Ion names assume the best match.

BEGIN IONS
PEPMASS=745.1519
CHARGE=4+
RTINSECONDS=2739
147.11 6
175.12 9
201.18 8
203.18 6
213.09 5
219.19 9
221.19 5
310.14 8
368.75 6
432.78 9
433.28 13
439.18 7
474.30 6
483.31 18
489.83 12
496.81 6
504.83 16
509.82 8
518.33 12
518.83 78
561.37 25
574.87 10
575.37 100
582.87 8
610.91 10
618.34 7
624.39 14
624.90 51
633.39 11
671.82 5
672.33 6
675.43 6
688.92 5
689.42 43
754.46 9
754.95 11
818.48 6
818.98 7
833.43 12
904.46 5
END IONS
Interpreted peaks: 175.12 is y1 +R | 618.34 is y5 | 833.43 is y8 +GSA | 904.46 is y9 +A | 671.82 is y13++ | 433.28 is b2++ +[iTRAQ8plex]-K[iTRAQ8plex]Q | 489.83 is b3++ +I | 582.87 is b4++ +W | 633.39 is b5++ +T | 754.46 is b7++ +LE | 818.48 is b8++ +Q | 624.39 is b5-H2O++ | 672.33 is y13++ isotope | 754.95 is b7++ isotope | 818.98 is b8++ isotope
Match: [iTRAQ8plex]-K[iTRAQ8plex]QIWTLEQPPDEAGSAAVC[Carbamidomethyl]LR
Confidence in the match: 0.99
Next best: none
Calculated mass: 2976.5953 Da
Precursor error: -5.6 ppm
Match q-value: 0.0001
Residues the ladder does not order: K1-Q2, L6-E7, P9-E12, G14-A16, A17-L20

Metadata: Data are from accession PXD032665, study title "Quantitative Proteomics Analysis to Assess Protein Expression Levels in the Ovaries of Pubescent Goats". Sampled organism(s): Capra hircus. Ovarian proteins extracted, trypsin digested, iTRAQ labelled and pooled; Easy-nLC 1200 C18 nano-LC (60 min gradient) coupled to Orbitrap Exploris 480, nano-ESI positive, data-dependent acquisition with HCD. The sample: strain: Anhui white goat; material: ovary; itraq mix: prepubertal and pubertal ovaries. Protein digestion was performed with trypsin.